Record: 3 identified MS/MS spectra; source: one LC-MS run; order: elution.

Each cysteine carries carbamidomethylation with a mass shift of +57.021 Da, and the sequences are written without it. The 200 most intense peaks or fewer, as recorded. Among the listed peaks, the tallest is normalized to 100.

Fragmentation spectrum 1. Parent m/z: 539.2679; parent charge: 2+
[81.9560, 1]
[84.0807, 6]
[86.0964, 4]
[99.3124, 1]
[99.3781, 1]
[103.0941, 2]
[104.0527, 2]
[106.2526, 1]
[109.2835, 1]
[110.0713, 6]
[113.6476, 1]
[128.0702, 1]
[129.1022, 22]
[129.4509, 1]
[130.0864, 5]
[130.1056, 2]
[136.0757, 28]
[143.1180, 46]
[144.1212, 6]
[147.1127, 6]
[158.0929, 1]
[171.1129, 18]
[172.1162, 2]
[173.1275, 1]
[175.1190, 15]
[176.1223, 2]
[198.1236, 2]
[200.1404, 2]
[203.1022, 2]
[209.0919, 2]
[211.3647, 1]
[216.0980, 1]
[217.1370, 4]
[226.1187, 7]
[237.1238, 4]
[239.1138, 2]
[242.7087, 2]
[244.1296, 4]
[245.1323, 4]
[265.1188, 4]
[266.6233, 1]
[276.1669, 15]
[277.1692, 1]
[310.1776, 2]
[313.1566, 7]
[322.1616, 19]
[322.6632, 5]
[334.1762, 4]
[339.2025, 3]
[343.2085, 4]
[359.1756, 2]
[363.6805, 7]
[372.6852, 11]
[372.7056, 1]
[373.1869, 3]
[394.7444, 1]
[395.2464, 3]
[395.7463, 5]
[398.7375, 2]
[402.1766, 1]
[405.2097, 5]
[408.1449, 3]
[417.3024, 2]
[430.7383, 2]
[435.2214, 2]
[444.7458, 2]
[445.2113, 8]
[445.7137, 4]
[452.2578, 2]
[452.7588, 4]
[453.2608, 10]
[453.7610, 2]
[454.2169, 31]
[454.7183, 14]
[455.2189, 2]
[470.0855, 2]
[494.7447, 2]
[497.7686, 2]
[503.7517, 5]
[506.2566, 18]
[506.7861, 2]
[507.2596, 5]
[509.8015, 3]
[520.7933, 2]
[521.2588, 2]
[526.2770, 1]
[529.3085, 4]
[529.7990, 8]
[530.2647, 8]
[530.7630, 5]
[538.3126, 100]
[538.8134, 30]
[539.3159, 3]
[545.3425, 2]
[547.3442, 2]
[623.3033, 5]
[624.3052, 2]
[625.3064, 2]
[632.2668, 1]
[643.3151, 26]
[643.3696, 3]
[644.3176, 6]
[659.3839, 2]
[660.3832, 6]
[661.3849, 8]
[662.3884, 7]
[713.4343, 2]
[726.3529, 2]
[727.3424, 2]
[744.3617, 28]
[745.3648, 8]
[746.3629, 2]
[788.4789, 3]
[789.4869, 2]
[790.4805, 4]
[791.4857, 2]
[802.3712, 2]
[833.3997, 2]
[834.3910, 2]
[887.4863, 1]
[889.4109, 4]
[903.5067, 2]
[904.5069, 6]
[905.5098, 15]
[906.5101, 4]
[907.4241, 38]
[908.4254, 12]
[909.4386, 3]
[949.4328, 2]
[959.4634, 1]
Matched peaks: y1 175.1190 | y2 276.1669 | y3 405.2097 | y4 506.2566 | y5 643.3151 | y5++ 322.1616 | y6 744.3617 | y6++ 372.6852 | y7 907.4241 | y7++ 454.2169 | y8++ 503.7517 | b2 171.1129 | b3 334.1762 | b4 435.2214 | b7 802.3712 | y1-NH3 158.0929 | y5-H2O 625.3064 | y5-H2O++ 313.1566 | y6-H2O 726.3529 | y6-NH3 727.3424 | y6-H2O++ 363.6805 | y7-H2O 889.4109 | y7-H2O++ 445.2113 | y8-H2O++ 494.7447 | a2 143.1180 | precursor-H2O++ 530.2647 | int. YT-CO 237.1238 | int. TH 239.1138 | int. YT 265.1188 | int. YTH 402.1766 | imm H 110.0713 | imm Y 136.0757 | a2 isotope 144.1212 | b2 isotope 172.1162 | y1 isotope 176.1223 | y2 isotope 277.1692 | y5++ isotope 322.6632 | y6++ isotope 373.1869 | y7-H2O++ isotope 445.7137 | y7++ isotope 454.7183 | y7++ 2nd isotope 455.2189 | y4 isotope 507.2596 | precursor-H2O++ isotope 530.7630 | y5 isotope 644.3176 | y6 isotope 745.3648 | y6 2nd isotope 746.3629 | y7 isotope 908.4254
Matches:
1. AVYTHTETR | 99%
Intensity explained: 54%
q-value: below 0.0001

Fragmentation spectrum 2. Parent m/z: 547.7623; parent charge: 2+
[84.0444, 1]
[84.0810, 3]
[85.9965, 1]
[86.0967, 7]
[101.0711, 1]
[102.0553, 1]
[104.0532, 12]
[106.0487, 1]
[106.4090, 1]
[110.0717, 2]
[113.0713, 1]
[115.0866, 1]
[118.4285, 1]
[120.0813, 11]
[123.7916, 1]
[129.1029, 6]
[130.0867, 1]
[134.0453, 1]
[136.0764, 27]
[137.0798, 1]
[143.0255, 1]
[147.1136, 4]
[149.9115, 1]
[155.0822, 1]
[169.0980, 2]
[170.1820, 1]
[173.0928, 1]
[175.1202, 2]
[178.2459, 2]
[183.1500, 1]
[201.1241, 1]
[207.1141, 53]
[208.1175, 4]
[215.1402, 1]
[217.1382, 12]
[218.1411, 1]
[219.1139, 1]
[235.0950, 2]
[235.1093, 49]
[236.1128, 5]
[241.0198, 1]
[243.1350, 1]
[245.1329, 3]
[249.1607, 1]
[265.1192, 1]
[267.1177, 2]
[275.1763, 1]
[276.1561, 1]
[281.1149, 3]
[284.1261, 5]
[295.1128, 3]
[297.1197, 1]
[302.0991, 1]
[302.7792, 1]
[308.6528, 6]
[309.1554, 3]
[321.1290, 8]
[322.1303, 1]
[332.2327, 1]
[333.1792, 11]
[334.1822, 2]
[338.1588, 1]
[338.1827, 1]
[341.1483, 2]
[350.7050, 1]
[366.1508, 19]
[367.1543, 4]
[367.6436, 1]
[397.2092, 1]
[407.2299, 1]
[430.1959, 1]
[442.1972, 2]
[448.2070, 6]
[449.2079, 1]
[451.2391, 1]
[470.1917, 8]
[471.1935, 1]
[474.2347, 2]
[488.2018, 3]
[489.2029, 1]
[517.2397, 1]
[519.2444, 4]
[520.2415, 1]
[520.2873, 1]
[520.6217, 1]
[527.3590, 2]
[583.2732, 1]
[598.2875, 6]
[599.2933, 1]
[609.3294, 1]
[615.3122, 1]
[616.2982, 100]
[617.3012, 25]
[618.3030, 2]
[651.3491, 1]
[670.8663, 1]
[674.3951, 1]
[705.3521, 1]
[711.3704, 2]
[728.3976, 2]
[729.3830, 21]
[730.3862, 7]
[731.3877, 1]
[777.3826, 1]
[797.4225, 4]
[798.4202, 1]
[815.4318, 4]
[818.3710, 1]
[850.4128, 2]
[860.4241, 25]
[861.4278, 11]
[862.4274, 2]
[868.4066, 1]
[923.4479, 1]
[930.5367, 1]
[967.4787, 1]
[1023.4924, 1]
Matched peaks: y1 147.1136 | y2 276.1561 | y3 333.1792 | y4 448.2070 | y5 519.2444 | y6 616.2982 | y6++ 308.6528 | y7 729.3830 | y8 860.4241 | y9 1023.4924 | b2 235.1093 | b3 366.1508 | y1-H2O 129.1029 | y1-NH3 130.0867 | y4-H2O 430.1959 | y6-H2O 598.2875 | y7-H2O 711.3704 | a2 207.1141 | a3 338.1588 | int. PA 169.0980 | int. MI-CO 217.1382 | int. MI 245.1329 | int. YM-CO 267.1177 | int. PAD 284.1261 | int. YM 295.1128 | int. DGE 302.0991 | int. PADG 341.1483 | int. IPAD 397.2092 | int. PADGE 470.1917 | imm E-H2O 84.0444 | imm K-NH3 84.0810 | imm L/I 86.0967 | imm E 102.0553 | imm M 104.0532 | imm Y 136.0764 | imm Y isotope 137.0798 | a2 isotope 208.1175 | int. MI-CO isotope 218.1411 | b2 isotope 236.1128 | y6++ isotope 309.1554 | y3 isotope 334.1822 | b3 isotope 367.1543 | y4 isotope 449.2079 | int. PADGE isotope 471.1935 | y6-H2O isotope 599.2933 | y6 isotope 617.3012 | y6 2nd isotope 618.3030 | y7 isotope 730.3862 | y7 2nd isotope 731.3877 | y8 isotope 861.4278 | y8 2nd isotope 862.4274
Matches:
1. AYMIPADGEK | 99%
Intensity explained: 84%
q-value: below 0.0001
Apparently also in the isolation window: KLSVVM[+15.9949]VYEEDGKK [z=3] - y3 332.2327 | b5 527.3590 | b6 674.3951 | y7 868.4066 | y8 967.4787

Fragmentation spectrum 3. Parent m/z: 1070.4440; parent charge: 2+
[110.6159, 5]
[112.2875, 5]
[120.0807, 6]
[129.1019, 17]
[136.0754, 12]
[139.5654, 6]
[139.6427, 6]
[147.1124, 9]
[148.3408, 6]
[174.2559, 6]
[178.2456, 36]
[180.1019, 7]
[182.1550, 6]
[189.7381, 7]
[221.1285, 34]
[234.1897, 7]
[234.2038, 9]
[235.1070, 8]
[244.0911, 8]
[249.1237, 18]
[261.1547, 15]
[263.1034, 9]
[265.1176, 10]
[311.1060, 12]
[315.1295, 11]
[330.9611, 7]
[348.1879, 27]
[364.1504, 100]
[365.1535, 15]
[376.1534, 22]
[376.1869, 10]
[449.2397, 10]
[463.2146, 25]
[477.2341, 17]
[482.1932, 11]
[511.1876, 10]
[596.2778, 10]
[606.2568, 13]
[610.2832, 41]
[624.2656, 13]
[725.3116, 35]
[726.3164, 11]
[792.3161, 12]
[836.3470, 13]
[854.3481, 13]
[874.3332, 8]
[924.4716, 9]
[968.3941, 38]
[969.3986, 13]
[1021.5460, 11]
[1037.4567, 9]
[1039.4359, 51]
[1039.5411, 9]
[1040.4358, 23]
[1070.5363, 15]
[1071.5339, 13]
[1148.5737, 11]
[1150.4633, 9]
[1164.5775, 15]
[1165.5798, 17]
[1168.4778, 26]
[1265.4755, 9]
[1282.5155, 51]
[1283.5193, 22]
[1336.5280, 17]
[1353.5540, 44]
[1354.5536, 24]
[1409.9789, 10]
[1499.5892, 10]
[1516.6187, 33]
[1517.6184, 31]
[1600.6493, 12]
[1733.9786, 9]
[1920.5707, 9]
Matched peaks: y1 147.1124 | y2 261.1547 | y3 348.1879 | y4 463.2146 | y5 610.2832 | y6 725.3116 | y7 854.3481 | y8 968.3941 | y9 1039.4359 | y10 1168.4778 | y11 1282.5155 | y12 1353.5540 | y13 1516.6187 | b2 249.1237 | b3 364.1504 | b4 477.2341 | b5 624.2656 | y1-H2O 129.1019 | y7-H2O 836.3470 | y10-H2O 1150.4633 | y12-NH3 1336.5280 | y13-NH3 1499.5892 | b5-H2O 606.2568 | b9-CH4SO 1037.4567 | a2 221.1285 | a4 449.2397 | a5 596.2778 | int. YA 235.1070 | int. NE 244.0911 | int. FD 263.1034 | int. M[+15.9949]Y 311.1060 | int. ANE 315.1295 | int. DLM[+15.9949] 376.1534 | int. FDL 376.1869 | imm F 120.0807 | imm Y 136.0754 | b3 isotope 365.1535 | y6 isotope 726.3164 | y8 isotope 969.3986 | y9 isotope 1040.4358 | y11 isotope 1283.5193 | y12 isotope 1354.5536 | y13 isotope 1517.6184
Matches:
1. TFDLM[+15.9949]YANEANEDFDSNK | 99%
Intensity explained: 75%
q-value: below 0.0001

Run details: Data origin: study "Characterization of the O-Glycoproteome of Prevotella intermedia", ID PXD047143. The sample is from Prevotella intermedia ATCC 25611 = DSM 20706. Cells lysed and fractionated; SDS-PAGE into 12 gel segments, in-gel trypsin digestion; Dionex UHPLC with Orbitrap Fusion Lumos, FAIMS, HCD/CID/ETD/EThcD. Sample details: strain: ATCC 25611. Enzyme: trypsin. The spectra were recorded on Orbitrap Fusion Lumos.